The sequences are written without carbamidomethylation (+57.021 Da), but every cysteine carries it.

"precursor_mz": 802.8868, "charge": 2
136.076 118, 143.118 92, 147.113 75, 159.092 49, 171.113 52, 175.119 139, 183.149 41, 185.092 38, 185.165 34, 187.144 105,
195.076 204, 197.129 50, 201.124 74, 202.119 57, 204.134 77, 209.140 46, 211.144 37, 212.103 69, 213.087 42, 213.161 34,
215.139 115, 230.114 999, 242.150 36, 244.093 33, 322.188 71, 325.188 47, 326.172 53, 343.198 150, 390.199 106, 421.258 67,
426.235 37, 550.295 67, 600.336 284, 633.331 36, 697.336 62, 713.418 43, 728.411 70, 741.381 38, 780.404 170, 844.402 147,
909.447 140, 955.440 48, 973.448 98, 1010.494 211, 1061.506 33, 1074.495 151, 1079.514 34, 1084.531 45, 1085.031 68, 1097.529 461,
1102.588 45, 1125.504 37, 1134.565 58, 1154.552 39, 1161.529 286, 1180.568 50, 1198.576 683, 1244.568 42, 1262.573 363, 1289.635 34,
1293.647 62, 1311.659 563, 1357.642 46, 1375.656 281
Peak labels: b2 (230.11); y10-64 (1198.58); y11-64 (1311.66); y9-64 (1097.53); y10 (1262.57); y9 (1161.53); y11 (1375.66); y8-64 (1010.49); y6-64 (780.40); y8 (1074.50); b3 (343.20); y6 (844.40); y7-64 (909.45); y1 (175.12); int. LT (215.14); int. LT-28 (187.14); y7 (973.45); y2 (322.19); b2-18 (212.10); y3 (421.26); y4 (550.30); y5 (697.34); a2 (202.12); b3-17 (326.17); int. LT-18 (197.13); y7-18 (955.44); b3-18 (325.19); y11-18 (1357.64); y10-18 (1244.57); b2-17 (213.09); b4-18 (426.24); int. QL (242.15)
Assignment: TQLTSTEFM[Oxidation]EVFR
Estimated probability: 99%
Mods: oxidation on M9
Chemical formula: C70H109N17O24S
Calculated monoisotopic mass: 1603.7552 Da
Intensity explained: 74%
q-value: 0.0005

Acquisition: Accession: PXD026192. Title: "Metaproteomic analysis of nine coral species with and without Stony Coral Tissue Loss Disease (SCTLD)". Sample conditions: organism: Meandrina meandrites; material: coral nubbin (tissue with skeleton). The digest was prepared with trypsin. Tandem mass spectra were obtained on Orbitrap Fusion Lumos.